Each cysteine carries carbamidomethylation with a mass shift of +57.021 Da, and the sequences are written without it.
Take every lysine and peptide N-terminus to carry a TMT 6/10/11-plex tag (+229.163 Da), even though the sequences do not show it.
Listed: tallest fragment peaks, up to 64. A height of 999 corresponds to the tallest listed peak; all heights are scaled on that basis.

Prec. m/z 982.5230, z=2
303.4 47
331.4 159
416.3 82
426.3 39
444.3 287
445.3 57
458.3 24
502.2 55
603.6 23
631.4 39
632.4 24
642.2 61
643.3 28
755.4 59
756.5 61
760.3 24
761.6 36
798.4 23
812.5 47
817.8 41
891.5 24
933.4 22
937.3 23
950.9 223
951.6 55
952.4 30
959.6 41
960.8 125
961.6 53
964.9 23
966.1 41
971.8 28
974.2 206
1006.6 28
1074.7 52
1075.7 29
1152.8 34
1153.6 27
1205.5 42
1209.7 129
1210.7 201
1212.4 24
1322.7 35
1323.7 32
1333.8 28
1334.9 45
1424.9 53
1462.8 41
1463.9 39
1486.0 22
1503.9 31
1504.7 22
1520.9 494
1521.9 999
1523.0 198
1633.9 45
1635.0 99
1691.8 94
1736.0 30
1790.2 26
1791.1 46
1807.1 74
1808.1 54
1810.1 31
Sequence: TIPTIGFNMEEVEVR (0.99)
Mods: only the fixed ones
Precursor mass error: +1.4 ppm
Intensity explained: 36%
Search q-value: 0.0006
Protein: ADP-ribosylation factor 1 (PAPYR_8108, A0ABQ8UBF6)
Species: Paratrimastix pyriformis
Peak identities: 303.4 a1 | 331.4 b1 | 416.3 a2 | 426.3 b2-18 | 444.3 b2 | 445.3 b2+i | 502.2 y4 | 631.4 y5 | 642.2 b4 | 643.3 b4+i | 755.4 b5 | 760.3 y6 | 812.5 b6 | 891.5 y7 | 959.6 b7 | 1209.7 y10 | 1322.7 y11 | 1323.7 y11+i | 1333.8 b10 | 1462.8 b11 | 1463.9 b11+i | 1520.9 y13 | 1633.9 y14

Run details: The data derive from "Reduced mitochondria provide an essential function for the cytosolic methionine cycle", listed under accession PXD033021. The biological source of the sample is Paratrimastix pyriformis. Experimental condition: material: cells; tmt channels: differential centrifugation subcellular fractions (LOPIT). Protein cleavage by trypsin. Spectra from Orbitrap Fusion, fragmentation method CID. Low-resolution MS/MS; allow 0.5 m/z on fragment masses.